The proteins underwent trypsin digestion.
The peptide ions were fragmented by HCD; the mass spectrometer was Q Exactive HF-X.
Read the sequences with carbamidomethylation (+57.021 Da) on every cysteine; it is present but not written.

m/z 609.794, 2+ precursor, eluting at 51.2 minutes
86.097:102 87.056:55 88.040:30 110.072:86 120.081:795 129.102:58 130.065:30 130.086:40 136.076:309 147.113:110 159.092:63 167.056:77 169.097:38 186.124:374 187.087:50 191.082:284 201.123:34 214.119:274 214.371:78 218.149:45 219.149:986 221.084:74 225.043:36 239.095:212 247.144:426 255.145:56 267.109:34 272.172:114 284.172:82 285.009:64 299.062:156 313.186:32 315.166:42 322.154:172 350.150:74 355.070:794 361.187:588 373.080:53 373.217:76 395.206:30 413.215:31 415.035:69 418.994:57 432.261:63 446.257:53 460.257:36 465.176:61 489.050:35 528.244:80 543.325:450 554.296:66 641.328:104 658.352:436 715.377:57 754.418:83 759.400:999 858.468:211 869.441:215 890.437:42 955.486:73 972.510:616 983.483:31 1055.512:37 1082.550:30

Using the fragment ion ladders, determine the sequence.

Taking the precursor at m/z 609.794 with its charge of 2+, we get a neutral mass of 1217.573 Da.

y ions read from the C-terminal end; the starting point is water plus a proton (19.018):
y1 147.113: +128.095 = K
y2 284.172: +137.059 = H
y3 413.215: +129.043 = E
y4 528.244: +115.029 = D
y5 641.328: +113.084 = L/I
y6 754.418: +113.090 = L/I
y7 869.441: +115.023 = D
y8 1055.512: +186.071 = W
Beyond the last y ion, up to the whole peptide (MH+): 163.07 = Y

The b series is read from the N-terminus and starts from a proton (1.007):
b2 350.150: +349.143 = possibly W + Y
b3 465.176: +115.026 = D

Matched peptide: YWDIIDEHK. Calculated mass: 1217.572 Da. Caveat: nothing in these steps tells L from I.

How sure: 99%
Ion assignments:
ion	m/z
y1+	147.11
y2+	284.17
y3+	413.22
y4+	528.24
y5+	641.33
y6+	754.42
y7+	869.44
y8+	1055.51
b2+	350.15
b3+	465.18
y1-H2O+	129.10
y1-NH3+	130.09
y3-H2O+	395.21
a2+	322.15
imm. L/I	86.10
imm. D	88.04
imm. H	110.07
imm. Y	136.08
imm. W	159.09